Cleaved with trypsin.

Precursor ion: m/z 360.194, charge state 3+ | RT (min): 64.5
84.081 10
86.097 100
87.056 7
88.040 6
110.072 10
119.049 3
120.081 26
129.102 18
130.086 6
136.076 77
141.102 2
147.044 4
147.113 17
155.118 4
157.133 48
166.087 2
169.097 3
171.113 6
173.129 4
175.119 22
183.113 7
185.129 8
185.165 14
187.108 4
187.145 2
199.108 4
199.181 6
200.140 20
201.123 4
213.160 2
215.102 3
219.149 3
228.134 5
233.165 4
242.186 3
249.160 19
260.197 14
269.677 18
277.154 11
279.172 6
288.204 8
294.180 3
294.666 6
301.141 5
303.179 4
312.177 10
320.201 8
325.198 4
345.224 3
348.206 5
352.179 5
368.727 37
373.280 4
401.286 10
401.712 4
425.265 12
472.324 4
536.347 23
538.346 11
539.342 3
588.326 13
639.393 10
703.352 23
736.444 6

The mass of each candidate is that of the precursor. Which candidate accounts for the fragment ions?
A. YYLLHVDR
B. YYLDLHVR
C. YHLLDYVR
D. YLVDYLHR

It is D, YLVDYLHR.

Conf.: 0.99
Fragment assignments: Imm-L/I (86.10); Imm-D (88.04); Imm-H (110.07); Imm-Y (136.08); y(1) (175.12); LV-CO internal (185.17); VD-CO internal (187.11); LV internal (213.16); VD internal (215.10); a(2) (249.16); b(2) (277.15); y(4)++ (294.67); y(2) (312.18); y(5)++ (352.18); y(6)++ (401.71); y(3) (425.27); y(4) (588.33); y(5) (703.35)
Probably mixed in: NLLPTHILR/3 at m/z 359.56, with b(2) (228.13); y(2) (288.20); y(3) (401.29); y(4) (538.35); y(5) (639.39); y(6) (736.44)